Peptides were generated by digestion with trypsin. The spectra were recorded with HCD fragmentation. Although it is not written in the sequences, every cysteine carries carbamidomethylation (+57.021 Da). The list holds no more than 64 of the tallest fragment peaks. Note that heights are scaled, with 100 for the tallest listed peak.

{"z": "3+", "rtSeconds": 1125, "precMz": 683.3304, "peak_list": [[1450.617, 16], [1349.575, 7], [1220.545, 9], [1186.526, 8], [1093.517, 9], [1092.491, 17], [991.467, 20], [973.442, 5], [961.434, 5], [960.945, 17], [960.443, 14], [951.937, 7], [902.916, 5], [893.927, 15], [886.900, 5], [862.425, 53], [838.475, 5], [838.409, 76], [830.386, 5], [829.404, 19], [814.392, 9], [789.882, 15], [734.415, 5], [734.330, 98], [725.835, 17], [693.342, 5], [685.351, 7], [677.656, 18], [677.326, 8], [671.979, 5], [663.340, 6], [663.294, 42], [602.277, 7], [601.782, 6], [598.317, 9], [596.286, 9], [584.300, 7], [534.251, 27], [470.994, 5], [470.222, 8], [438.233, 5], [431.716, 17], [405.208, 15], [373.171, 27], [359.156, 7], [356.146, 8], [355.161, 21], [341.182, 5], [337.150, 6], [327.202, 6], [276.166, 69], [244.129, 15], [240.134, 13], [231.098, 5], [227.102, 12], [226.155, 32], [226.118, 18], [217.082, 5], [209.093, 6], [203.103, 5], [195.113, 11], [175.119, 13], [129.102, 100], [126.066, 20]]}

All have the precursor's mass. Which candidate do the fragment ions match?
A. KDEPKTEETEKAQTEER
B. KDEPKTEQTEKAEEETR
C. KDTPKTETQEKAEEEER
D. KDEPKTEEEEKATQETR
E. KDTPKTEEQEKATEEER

B.

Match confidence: high, 99%
Fragment matches:
y1 175.12
y2 276.17
y3 405.21
y4 534.25
y5 663.29
y6 734.33
y7 862.43
y7 2+ 431.72
y8 991.47
y12 2+ 725.84
y13 2+ 789.88
y14 2+ 838.41
y16 2+ 960.44
b2 244.13
b3 373.17
b4 470.22
b5 598.32
b12 2+ 693.34
y6-NH3 2+ 359.16
y10-H2O 2+ 601.78
y10-NH3 2+ 602.28
y14-H2O 2+ 829.40
y15-H2O 2+ 893.93
y16-NH3 2+ 951.94
b2-H2O 226.12
b2-NH3 227.10
b3-H2O 355.16
b3-NH3 356.15
b6-H2O 2+ 341.18
precursor-H2O 3+ 677.33
precursor-NH3 3+ 677.66
internal TE-CO 203.10
internal PK 226.16
internal TE 231.10
internal PKT 327.20
internal PKTEQ 584.30
internal PKTEQT 685.35
y16 2+ isotope 960.95